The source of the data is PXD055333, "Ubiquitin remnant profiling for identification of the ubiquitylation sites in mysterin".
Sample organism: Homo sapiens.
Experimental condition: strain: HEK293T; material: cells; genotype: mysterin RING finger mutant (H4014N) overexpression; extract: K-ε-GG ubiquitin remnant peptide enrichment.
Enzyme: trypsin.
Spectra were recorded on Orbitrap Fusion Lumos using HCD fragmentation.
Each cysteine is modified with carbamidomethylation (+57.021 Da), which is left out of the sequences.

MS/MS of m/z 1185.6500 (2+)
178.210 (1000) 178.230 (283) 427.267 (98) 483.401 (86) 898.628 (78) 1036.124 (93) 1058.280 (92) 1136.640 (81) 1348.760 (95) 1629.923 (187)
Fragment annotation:
1348.760	y12
1629.923	y15 +PAI
427.267	b3 +LAK(gg)
Leading candidate: LAK(gg)ENAPAIIFIDEIDAIATK
P(correct): 0.60
Precursor neutral mass: 2369.285 Da